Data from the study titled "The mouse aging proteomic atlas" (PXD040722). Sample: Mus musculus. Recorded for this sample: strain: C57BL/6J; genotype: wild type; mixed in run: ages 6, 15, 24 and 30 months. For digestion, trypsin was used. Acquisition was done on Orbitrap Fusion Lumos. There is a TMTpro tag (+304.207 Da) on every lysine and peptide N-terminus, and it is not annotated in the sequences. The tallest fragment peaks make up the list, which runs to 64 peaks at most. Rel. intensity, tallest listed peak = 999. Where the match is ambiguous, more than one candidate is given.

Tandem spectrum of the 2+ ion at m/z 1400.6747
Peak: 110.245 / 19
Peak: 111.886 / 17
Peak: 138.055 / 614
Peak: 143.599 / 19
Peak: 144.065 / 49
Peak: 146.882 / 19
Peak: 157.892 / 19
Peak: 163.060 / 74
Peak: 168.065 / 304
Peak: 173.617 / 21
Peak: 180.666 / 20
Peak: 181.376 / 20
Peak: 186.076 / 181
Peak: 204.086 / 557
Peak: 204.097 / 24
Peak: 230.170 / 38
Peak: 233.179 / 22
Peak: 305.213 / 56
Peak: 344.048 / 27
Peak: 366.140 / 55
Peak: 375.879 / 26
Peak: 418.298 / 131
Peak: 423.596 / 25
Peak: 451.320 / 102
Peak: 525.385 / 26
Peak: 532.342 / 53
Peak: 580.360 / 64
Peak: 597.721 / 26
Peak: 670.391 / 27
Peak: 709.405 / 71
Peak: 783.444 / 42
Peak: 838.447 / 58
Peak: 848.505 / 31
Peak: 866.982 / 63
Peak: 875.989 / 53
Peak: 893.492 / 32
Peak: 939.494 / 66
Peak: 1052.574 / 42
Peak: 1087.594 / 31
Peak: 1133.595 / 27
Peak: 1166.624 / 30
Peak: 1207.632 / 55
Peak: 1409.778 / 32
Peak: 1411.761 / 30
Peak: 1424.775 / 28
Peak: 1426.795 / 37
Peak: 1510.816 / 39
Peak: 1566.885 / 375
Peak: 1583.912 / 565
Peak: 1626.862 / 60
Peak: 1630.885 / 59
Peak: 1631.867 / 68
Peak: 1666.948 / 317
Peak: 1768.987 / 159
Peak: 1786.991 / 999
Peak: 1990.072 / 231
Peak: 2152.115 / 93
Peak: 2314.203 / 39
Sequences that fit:
#1 LN(+1216.42)LTEEEK | 90%
PTMs: an N-glycan of composition HexNAc2Hex5 on N2 | Molecular formula: C103[13C]14H196N14[15N]4O58 | Intensity explained: 68% | Protein: Carboxylic ester hydrolase (Ces2g, E9PV38) | Residues: 475-482 | Protein's organism: Mus musculus | Residues whose order the peaks leave open: none
Peak assignments: [(451.32, "y1 +K"), (580.36, "y2 +E"), (709.41, "y3 +E"), (838.45, "y4 +E"), (939.49, "y5 +T"), (1052.57, "y6 +L"), (1166.62, "y7 +N"), (418.30, "b1 +L"), (532.34, "b2 +N"), (1133.60, "b7"), (138.06, "HexNAc fragment oxonium"), (144.07, "HexNAc fragment oxonium"), (168.07, "HexNAc-2H2O oxonium"), (186.08, "HexNAc-H2O oxonium"), (204.09, "HexNAc oxonium"), (366.14, "HexHexNAc oxonium"), (1583.91, "Y0"), (1786.99, "Y1"), (1990.07, "Y2"), (2152.12, "Y3"), (305.21, "intact tag")]